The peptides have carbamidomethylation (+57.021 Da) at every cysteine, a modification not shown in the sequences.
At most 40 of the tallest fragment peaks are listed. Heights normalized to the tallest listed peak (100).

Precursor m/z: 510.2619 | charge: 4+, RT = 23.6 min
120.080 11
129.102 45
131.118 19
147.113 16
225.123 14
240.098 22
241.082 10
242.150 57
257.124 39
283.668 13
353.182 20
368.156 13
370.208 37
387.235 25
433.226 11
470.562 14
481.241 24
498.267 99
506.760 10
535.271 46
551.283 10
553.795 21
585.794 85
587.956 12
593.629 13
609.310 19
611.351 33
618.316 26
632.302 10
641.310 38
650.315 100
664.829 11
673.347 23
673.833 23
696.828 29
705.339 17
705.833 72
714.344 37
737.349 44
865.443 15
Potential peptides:
1. LQQQLQETGFKGEEM[Oxidation]KK: confident
Chemical formula: C87H144N24O30S | Error: -0.8 ppm | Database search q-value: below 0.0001 | Residues the ladder does not order: L1-Q2, G12-E13, E14-K16
Explained peaks:
- y1, 147.113
- y4, 551.283
- y6, 737.349
- y7, 865.443
- y7^2, 433.226
- y8^2, 506.760
- y9^2, 535.271
- y10^2, 585.794
- y11^2, 650.315
- y12^2, 714.344
- b2, 242.150
- b3, 370.208
- b4, 498.267
- b5, 611.351
- y1-H2O, 129.102
- y6-CH4SO, 673.347
- y10-CH4SO^2, 553.795
- y11-CH4SO^2, 618.316
- y11-H2O^2, 641.310
- y12-H2O^2, 705.339
- y12-NH3^2, 705.833
- b2-NH3, 225.123
- b3-NH3, 353.182
- b4-NH3, 481.241
- internal QQ, 257.124
- immonium F, 120.080

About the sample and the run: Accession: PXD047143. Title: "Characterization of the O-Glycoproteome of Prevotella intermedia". The sample was sourced from Prevotella intermedia ATCC 25611 = DSM 20706. Sample conditions: strain: ATCC 25611. The digest was prepared with trypsin. Acquisition was done on Orbitrap Fusion Lumos.